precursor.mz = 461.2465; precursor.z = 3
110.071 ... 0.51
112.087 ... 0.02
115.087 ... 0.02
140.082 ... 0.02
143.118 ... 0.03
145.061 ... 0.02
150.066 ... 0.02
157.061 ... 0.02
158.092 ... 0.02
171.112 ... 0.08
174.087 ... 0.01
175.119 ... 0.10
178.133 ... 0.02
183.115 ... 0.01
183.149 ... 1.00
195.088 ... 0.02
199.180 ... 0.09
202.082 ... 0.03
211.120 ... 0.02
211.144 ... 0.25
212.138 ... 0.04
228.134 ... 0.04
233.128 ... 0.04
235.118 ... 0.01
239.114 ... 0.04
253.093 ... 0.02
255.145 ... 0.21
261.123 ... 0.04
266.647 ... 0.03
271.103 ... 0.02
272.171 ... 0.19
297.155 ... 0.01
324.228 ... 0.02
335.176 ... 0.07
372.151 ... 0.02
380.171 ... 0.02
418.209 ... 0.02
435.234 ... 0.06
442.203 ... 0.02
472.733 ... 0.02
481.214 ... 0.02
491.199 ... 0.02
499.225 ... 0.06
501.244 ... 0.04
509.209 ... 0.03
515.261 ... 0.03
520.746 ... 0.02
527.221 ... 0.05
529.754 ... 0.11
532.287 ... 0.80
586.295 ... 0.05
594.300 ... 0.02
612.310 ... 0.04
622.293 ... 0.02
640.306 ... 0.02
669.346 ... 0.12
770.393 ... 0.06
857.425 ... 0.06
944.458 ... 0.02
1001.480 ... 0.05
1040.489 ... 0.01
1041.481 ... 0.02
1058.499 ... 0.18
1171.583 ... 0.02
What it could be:
1. PILGGSSTHPYPR (99%)
Modified residues: none | Formula: C62H96N18O18 | Monoisotopic mass: 1380.7150 Da
Fragment matches:
mz,ion
110.071,H immonium
112.087,R-NH3 immonium
143.118,internal LG-CO
145.061,internal GS
158.092,y1-NH3
171.112,internal LG
175.119,y1
183.149,a2
202.082,internal GGS
211.120,internal TH-CO
211.144,b2
228.134,internal LGG
233.128,internal PY-CO
235.118,internal HP
239.114,internal TH
255.145,y2-NH3
261.123,internal PY
266.647,y4++
272.171,y2
324.228,b3
335.176,y5++
418.209,y3-NH3
435.234,y3
472.733,y8++
499.225,internal THPY
501.244,y9++
515.261,y4-NH3
520.746,y10-H2O++
529.754,y10++
532.287,y4
586.295,y11++
669.346,y5
770.393,y6
857.425,y7
944.458,y8
1001.480,y9
1040.489,y10-H2O
1041.481,y10-NH3
1058.499,y10
1171.583,y11

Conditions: Proteins were subjected to digestion with trypsin. How were the ions fragmented? By HCD.